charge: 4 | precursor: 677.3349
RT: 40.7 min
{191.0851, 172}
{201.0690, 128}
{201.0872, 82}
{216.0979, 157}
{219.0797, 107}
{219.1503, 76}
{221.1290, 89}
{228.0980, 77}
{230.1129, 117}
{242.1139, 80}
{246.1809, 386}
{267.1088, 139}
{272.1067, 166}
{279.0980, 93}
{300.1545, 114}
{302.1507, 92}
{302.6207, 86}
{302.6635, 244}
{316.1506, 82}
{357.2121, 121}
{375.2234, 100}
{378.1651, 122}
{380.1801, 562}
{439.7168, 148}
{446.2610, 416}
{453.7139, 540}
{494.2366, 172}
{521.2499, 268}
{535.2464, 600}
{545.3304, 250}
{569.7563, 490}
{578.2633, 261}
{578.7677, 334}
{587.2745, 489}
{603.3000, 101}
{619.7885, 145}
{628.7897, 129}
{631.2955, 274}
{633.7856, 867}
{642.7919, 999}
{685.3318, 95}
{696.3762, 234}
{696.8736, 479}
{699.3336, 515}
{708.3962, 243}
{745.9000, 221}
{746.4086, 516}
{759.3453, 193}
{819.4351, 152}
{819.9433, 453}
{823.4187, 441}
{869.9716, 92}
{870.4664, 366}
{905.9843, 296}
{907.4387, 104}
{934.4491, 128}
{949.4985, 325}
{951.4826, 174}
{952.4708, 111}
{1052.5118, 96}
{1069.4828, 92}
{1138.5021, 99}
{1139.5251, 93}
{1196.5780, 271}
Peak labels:
b10^2 642.7919
b10-H2O^2 633.7856
b8^2 535.2464
b6^2 380.1801
b7^2 453.7139
b11^2 699.3336
b9-H2O^2 569.7563
y7 823.4187
y4 446.2610
y2 246.1809
b9^2 578.7677
b5 631.2955
y11 1196.5780
y5 545.3304
y6 708.3962
y8 951.4826
b4 494.2366
internal-SQ 216.0979
b2 267.1088
y8-NH3 934.4491
internal-DYV 378.1651
y3-H2O 357.2121
internal-TQ 230.1129
internal-VAE 300.1545
a5 603.3000
y3 375.2234
b9-H2O 1138.5021
internal-DY 279.0980
b8 1069.4828
b5^2 316.1506
internal-AE 201.0872
Call: HENLHQFYSQLIGSTQDYVAEVK
Chance of being right: 99%
Also possible: n/a
PTMs: none; Formula: C121H180N32O39; Monoisotopic mass: 2705.3085 Da; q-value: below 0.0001; Protein: Synaptic vesicle membrane protein VAT 1 (EmuJ_000935200, A0A068YH49); Protein positions: 237-259; Observed mass: 2705.310 Da; Residues whose order the peaks leave open: H1-E2, N3-L4, G13-T15, V22-K23

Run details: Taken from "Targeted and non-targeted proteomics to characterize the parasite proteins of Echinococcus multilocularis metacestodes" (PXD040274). Sample species: Echinococcus multilocularis. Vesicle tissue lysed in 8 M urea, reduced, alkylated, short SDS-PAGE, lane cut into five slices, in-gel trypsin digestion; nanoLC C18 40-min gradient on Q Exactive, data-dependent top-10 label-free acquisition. Recorded for this sample: material: metacestode vesicle tissue; method: nanoLC C18, Q Exactive, data-dependent label-free. The proteins had been digested by trypsin. The fragments were produced by HCD.